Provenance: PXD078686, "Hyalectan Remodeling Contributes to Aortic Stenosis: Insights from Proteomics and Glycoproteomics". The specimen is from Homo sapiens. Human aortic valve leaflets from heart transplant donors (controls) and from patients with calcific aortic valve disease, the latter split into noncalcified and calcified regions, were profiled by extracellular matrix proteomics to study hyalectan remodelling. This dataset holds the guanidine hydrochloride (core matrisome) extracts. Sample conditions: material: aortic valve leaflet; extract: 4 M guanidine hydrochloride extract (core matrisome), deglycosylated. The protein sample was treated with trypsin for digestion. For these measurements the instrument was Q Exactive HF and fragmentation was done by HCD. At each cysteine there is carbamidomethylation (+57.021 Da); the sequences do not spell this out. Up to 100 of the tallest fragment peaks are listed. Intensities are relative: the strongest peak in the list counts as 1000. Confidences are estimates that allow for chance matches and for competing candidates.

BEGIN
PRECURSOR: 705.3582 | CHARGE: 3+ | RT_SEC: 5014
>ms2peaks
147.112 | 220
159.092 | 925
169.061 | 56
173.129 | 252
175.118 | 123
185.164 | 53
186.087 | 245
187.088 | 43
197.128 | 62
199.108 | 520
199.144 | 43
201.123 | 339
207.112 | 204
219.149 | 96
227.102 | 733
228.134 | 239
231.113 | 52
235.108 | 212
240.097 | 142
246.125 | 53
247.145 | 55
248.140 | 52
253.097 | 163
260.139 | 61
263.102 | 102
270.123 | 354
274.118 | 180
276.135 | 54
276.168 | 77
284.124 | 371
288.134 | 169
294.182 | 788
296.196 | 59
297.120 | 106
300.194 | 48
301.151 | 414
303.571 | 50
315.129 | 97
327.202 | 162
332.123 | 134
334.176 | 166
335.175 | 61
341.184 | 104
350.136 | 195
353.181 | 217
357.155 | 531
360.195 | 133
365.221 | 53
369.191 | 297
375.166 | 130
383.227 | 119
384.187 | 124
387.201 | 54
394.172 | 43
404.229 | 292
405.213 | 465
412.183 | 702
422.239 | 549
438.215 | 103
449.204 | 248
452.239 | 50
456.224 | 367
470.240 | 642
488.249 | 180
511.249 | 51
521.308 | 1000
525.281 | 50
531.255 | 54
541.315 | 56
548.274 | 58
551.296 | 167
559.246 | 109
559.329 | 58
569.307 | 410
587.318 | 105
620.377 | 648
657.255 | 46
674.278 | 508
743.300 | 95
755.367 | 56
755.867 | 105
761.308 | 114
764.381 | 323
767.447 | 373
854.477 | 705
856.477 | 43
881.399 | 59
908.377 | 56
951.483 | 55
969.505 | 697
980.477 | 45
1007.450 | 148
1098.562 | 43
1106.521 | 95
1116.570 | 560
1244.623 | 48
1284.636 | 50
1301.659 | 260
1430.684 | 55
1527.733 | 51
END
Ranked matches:
* LSWTVPEGQFDSFVVQFK (confident)
PTMs: none; Chemical formula: C101H144N22O28; Calculated monoisotopic mass: 2113.0520 Da; Explained intensity: 82%; Bonds covered: 16 of 17; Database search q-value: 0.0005; Protein match: Tenascin-X (TNXB, P22105); Precursor neutral mass: 2113.053 Da
Labelled peaks: 521.308 (y4) | 159.092 (imm W) | 294.182 (y2) | 227.102 (int. PE) | 854.477 (y7) | 412.183 (int. PEGQ) | 969.505 (y8) | 620.377 (y5) | 470.240 (b4-H2O) | 1116.570 (y9) | 422.239 (y3) | 357.155 (int. SWT-H2O) | 199.108 (int. PE-CO) | 674.278 (int. PEGQFD) | 405.213 (y3-NH3) | 569.307 (b5-H2O) | 767.447 (y6) | 284.124 (int. PEG) | 270.123 (int. WT-H2O) | 201.123 (b2) | 764.381 (y13(2+)) | 369.191 (b3-H2O) | 404.229 (y3-H2O) | 1301.659 (y11) | 173.129 (a2) | 449.204 (int. DSFV) | 186.087 (int. GQ) | 228.134 (int. VQ) | 147.112 (y1) | 235.108 (int. SF) | 207.112 (int. SF-CO) | 350.136 (int. FDS) | 488.249 (b4) | 274.118 (int. SW) | 288.134 (int. WT) | 334.176 (int. SFV) | 327.202 (int. VVQ) | 332.123 (int. FDS-H2O) | 375.166 (int. SWT) | 297.120 (int. EGQ-H2O) | 755.867 (y13-NH3(2+)) | 587.318 (b5) | 263.102 (int. FD) | 315.129 (int. EGQ) | 219.149 (int. FV-CO) | 276.168 (y2-H2O) | 197.128 (int. VP) | 260.139 (int. WT-CO) | 755.367 (y13-H2O(2+)) | 247.145 (int. FV) | 1430.684 (y12) | 951.483 (y8-H2O) | 276.135 (int. QF) | 387.201 (b3) | 246.125 (int. SW-CO) | 248.140 (int. QF-CO) | 1527.733 (y13) | 1284.636 (y11-NH3) | 1244.623 (y10) | 980.477 (b9-H2O) | 199.144 (int. VV) | 1098.562 (y9-H2O)